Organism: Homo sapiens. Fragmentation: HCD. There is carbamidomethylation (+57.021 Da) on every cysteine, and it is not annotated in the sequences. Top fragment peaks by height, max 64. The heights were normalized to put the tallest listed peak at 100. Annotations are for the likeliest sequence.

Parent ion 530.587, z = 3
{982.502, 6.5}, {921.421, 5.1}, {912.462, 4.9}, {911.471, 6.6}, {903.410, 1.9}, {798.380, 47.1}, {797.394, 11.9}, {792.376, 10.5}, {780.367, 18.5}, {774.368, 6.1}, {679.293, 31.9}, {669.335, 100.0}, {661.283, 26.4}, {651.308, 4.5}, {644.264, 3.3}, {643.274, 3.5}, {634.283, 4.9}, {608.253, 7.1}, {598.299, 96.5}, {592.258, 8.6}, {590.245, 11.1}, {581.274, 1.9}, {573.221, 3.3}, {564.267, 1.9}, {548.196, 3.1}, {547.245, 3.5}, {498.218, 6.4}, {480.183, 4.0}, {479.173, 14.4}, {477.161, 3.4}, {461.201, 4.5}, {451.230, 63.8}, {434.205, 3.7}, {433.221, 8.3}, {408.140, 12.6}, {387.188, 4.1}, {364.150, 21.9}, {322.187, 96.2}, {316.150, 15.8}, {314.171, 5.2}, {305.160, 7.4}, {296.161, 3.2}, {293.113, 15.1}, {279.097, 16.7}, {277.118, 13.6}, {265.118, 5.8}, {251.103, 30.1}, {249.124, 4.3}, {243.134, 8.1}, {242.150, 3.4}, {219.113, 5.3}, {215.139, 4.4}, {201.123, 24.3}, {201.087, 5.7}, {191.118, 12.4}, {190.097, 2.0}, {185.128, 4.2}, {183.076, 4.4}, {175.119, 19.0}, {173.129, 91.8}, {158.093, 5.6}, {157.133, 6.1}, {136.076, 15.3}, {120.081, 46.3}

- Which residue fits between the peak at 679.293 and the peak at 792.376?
  The gap amounts to 113.083; the matching residue is leucine or isoleucine (L/I) at residue mass 113.084.

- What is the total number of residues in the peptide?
  Its length is 13 residues.

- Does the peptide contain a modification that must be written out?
  Yep: deamidation on Q8.

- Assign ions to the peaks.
  imm. F = 120.081; imm. Y = 136.076; int(AL-CO) = 157.133; y(1)-NH3 = 158.093; a(2) = 173.129; y(1) = 175.119; int(EA-H2O) = 183.076; int(AL) = 185.128; int(AF-CO) = 191.118; int(EA) = 201.087; b(2) = 201.123; int(LQ(deam)-CO) = 215.139; int(AF) = 219.113; int(LQ(deam)) = 243.134; int(FE-CO) = 249.124; int(DY-CO) = 251.103; int(YE-CO) = 265.118; int(FE) = 277.118; int(DY) = 279.097; int(YE) = 293.113; int(EAL-H2O) = 296.161; y(2)-NH3 = 305.160; int(EAL) = 314.171; b(3) = 316.150; y(2) = 322.187; int(YEA) = 364.150; int(DYE) = 408.140; y(3)-H2O = 433.221; y(3)-NH3 = 434.205; y(3) = 451.230; b(4)-H2O = 461.201; y(4)-NH3 = 581.274; b(5)-H2O = 590.245; y(4) = 598.299; b(5) = 608.253; b(6)-H2O = 661.283; y(5) = 669.335; b(6) = 679.293; b(7)-H2O = 774.368; y(6)-H2O = 780.367; b(7) = 792.376; y(6) = 798.380; b(8)-H2O = 903.410; b(8) = 921.421; y(8) = 982.502

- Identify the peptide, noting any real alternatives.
  1. SLDYEALQ(deam)AFEFR - firm

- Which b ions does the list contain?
  b2, b3, b5, b6, b7 and b8.